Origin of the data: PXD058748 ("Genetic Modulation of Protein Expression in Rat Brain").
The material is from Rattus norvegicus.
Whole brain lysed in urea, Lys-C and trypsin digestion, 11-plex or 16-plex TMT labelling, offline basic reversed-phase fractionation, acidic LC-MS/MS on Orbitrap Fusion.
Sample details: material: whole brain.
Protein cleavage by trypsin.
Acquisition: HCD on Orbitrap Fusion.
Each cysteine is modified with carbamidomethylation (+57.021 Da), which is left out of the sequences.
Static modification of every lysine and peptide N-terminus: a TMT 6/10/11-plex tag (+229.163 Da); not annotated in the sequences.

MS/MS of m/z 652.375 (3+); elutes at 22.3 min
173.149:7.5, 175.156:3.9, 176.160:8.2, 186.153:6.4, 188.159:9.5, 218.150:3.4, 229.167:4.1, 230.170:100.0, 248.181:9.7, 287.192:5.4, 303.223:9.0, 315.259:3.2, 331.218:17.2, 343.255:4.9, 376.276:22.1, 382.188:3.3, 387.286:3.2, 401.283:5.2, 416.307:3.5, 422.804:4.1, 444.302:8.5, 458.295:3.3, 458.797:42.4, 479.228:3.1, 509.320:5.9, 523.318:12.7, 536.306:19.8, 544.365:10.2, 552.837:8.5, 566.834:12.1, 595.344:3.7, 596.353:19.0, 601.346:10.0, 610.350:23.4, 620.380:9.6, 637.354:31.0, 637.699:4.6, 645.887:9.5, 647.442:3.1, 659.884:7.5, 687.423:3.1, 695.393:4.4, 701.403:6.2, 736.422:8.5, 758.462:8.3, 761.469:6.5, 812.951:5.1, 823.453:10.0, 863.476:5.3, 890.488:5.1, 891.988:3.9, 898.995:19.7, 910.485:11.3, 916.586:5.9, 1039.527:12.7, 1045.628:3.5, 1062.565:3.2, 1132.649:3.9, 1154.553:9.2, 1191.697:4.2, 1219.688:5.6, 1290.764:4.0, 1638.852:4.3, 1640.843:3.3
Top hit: TLKDESSVTCK (very high, 99%)
Mods: only the fixed ones
Theoretical neutral mass: 1954.1014 Da
Share of listed intensity explained: 64%
Backbone bonds with an ion: 10 of 10
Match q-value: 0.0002
Protein: Huntingtin (Htt, P51111)
Residues: 785-795
Organism: Rattus norvegicus
Observed mass: 1954.103 Da
Order taken from the database: none
Assignments:
173.149:7.5 unassigned, 175.156:3.9 unassigned, 176.160:8.2 unassigned, 186.153:6.4 unassigned, 188.159:9.5 unassigned, 218.150:3.4 unassigned, 229.167:4.1 unassigned, 230.170:100.0 whole tag, 248.181:9.7 unassigned, 287.192:5.4 unassigned, 303.223:9.0 a1+, 315.259:3.2 unassigned, 331.218:17.2 b1+, 343.255:4.9 unassigned, 376.276:22.1 y1+, 382.188:3.3 unassigned, 387.286:3.2 unassigned, 401.283:5.2 b3++, 416.307:3.5 a2+, 422.804:4.1 unassigned, 444.302:8.5 b2+, 458.295:3.3 unassigned, 458.797:42.4 b4++, 479.228:3.1 unassigned, 509.320:5.9 unassigned, 523.318:12.7 b5++, 536.306:19.8 y2+, 544.365:10.2 unassigned, 552.837:8.5 unassigned, 566.834:12.1 b6++, 595.344:3.7 unassigned, 596.353:19.0 unassigned, 601.346:10.0 b7-H2O++, 610.350:23.4 b7++, 620.380:9.6 unassigned, 637.354:31.0 y3+, 637.699:4.6 unassigned, 645.887:9.5 unassigned, 647.442:3.1 unassigned, 659.884:7.5 b8++, 687.423:3.1 unassigned, 695.393:4.4 unassigned, 701.403:6.2 b9-H2O++, 736.422:8.5 y4+, 758.462:8.3 unassigned, 761.469:6.5 unassigned, 812.951:5.1 y10++, 823.453:10.0 y5+, 863.476:5.3 unassigned, 890.488:5.1 unassigned, 891.988:3.9 unassigned, 898.995:19.7 unassigned, 910.485:11.3 y6+, 916.586:5.9 b4+, 1039.527:12.7 y7+, 1045.628:3.5 b5+, 1062.565:3.2 unassigned, 1132.649:3.9 unassigned, 1154.553:9.2 y8+, 1191.697:4.2 a7+, 1219.688:5.6 b7+, 1290.764:4.0 unassigned, 1638.852:4.3 unassigned, 1640.843:3.3 unassigned